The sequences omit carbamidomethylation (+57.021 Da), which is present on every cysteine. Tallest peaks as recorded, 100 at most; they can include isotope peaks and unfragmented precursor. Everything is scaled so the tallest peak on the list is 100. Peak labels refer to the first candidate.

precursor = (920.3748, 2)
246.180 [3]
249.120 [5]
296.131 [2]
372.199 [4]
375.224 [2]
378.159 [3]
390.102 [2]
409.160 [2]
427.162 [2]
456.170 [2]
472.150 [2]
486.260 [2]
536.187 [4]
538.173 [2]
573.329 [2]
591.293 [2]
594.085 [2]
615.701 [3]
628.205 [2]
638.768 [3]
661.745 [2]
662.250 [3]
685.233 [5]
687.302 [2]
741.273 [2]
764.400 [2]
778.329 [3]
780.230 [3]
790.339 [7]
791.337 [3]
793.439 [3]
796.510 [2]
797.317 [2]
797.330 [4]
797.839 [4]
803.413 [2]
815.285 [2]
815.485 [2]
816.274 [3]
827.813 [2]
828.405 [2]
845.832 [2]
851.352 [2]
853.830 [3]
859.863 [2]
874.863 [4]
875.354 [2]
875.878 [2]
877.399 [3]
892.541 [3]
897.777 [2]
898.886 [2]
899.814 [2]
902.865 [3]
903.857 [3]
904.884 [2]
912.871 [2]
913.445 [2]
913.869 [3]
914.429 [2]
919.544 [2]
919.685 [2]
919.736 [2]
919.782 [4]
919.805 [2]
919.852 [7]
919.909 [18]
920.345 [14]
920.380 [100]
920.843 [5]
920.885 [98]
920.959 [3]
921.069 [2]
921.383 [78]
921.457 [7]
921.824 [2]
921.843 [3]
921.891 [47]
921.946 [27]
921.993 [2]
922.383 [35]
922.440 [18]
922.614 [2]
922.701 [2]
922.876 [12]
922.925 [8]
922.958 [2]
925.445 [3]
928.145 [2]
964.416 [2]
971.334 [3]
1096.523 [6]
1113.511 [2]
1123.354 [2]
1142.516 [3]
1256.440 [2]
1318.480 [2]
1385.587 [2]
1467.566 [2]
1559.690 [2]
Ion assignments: 246.180 [y2], 375.224 [y3], 1096.523 [y9], 1385.587 [y11], 790.339 [y13 2+], 815.285 [b7], 1318.480 [b11], 920.380 [precursor 2+], 920.885 [precursor 2+ isotope], 921.383 [precursor 2+ 2nd isotope]
Candidates:
#1 MEGHCEAECLTFEVK, probability 0.90
Modifications: only the fixed ones | Formula: C76H118N20O27S3 | Monoisotopic mass: 1838.7637 Da | Intensity explained: 43% | Cleavages seen: 7 of 14 | Observed mass: 1838.735 Da

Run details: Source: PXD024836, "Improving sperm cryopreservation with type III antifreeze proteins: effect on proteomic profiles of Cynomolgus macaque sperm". Conditions of this sample: organism: Macaca fascicularis; material: sperm. Cleaved with trypsin. Instrument used: timsTOF Pro.